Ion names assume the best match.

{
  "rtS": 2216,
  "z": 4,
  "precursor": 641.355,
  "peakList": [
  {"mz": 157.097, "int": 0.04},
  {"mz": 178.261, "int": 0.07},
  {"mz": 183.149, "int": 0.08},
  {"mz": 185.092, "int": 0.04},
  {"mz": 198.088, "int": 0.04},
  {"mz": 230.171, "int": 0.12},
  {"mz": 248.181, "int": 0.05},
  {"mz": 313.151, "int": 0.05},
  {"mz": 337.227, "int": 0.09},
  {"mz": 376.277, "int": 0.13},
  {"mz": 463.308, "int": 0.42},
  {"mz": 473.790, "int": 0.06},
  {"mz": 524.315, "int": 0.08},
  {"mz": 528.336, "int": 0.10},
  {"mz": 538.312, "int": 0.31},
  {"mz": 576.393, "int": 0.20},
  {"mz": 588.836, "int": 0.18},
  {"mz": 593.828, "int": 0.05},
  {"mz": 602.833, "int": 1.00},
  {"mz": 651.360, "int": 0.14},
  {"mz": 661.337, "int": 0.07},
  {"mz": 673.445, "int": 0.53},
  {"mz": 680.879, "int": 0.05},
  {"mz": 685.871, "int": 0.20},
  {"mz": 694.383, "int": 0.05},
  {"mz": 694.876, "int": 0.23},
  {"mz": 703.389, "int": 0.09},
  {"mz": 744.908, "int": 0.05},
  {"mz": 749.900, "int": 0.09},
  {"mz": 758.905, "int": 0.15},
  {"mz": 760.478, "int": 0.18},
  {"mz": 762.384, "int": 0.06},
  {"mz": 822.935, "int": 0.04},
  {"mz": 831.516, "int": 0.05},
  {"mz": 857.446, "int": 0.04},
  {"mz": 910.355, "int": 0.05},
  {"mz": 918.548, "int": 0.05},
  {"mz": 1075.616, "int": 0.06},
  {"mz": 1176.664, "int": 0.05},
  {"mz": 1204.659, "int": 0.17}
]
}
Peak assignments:
* 376.277 = y1
* 463.308 = y2
* 576.393 = y3
* 673.445 = y4
* 337.227 = y4++
* 760.478 = y5
* 831.516 = y6
* 918.548 = y7
* 473.790 = b5++
* 1075.616 = b6
* 538.312 = b6++
* 1204.659 = b7
* 602.833 = b7++
* 651.360 = b8++
* 694.876 = b9++
* 758.905 = b10++
* 822.935 = b11++
* 593.828 = b7-H2O++
* 685.871 = b9-H2O++
* 749.900 = b10-H2O++
* 857.446 = b12-H2O++
* 1176.664 = a7
* 157.097 = internal PS-CO
* 185.092 = internal PS
* 313.151 = internal PSQ
* 230.171 = tag ion
Possible identities:
1) [TMT6plex]-K[TMT6plex]ANSSEEPSQQSASPLSK[TMT6plex] [99%]
PTMs: a TMT 6/10/11-plex tag on the N-terminus, a TMT 6/10/11-plex tag on K1 and a TMT 6/10/11-plex tag on K18 | Formula: C100[13C]12H187N26[15N]3O38 | Theoretical neutral mass: 2561.3905 Da | Bonds covered: 13 of 17 | Protein: PDZ and LIM domain 5 (Pdlim5, A0A8C2N3Z8) | Taxon: Cricetulus griseus | Measured neutral mass: 2561.391 Da | Residues the ladder does not order: K1-S5

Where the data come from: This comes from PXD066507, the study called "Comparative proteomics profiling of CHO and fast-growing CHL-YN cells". The sample was sourced from Cricetulus griseus. Proteolysis was carried out with trypsin. Acquisition details: instrument Orbitrap Fusion Lumos, fragmentation HCD.